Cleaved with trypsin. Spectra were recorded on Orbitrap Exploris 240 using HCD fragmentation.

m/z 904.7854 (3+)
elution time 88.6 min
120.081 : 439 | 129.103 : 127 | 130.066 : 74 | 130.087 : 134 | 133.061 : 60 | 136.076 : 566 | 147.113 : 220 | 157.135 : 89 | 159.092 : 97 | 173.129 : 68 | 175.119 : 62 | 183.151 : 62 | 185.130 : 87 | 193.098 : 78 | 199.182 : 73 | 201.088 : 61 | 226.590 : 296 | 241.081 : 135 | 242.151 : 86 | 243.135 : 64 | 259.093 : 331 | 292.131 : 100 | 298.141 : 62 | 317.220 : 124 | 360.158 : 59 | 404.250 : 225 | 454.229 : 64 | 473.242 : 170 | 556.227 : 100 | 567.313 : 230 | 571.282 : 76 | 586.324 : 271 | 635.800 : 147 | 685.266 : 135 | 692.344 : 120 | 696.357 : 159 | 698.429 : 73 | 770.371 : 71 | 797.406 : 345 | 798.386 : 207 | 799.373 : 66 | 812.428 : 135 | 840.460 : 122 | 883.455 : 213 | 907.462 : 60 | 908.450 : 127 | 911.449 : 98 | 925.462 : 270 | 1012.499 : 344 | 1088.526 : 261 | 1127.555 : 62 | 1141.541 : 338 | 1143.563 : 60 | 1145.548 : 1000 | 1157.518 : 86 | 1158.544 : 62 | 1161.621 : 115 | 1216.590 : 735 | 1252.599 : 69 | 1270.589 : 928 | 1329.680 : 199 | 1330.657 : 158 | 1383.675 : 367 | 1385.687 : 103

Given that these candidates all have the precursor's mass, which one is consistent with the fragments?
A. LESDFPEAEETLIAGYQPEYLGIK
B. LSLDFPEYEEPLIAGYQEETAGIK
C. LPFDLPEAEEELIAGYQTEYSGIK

Best fit: C
Matched fragment ions of the b and y series: 4 for A, 2 for B and 19 for C.

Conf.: firm, 98%
Peak annotations: {"y10": 1145.548, "b11": 1270.589, "y11": 1216.590, "imm. Y": 136.076, "imm. F": 120.081, "b12": 1383.675, "y7": 797.406, "b9": 1012.499, "b10": 1141.541, "internal EE": 259.093, "b5": 586.324, "y8": 925.462, "y9": 1088.526, "y5": 567.313, "y4": 404.250, "y1": 147.113, "b8": 883.455, "y12": 1329.680, "b4": 473.242, "y6": 696.357, "internal PEAEEE": 685.266, "internal EE-H2O": 241.081, "b7": 812.428, "y1-NH3": 130.087, "y1-H2O": 129.103, "y8-NH3": 908.450, "y3": 317.220, "internal PEAEE": 556.227, "internal YQ": 292.131, "internal IA-CO": 157.135, "internal IA": 185.130, "internal IAG": 242.151, "internal EL": 243.135, "y8-H2O²⁺": 454.229, "internal PEA": 298.141, "y10-H2O": 1127.555, "a2": 183.151, "internal EA": 201.088, "y8-H2O": 907.462, "internal PFD": 360.158}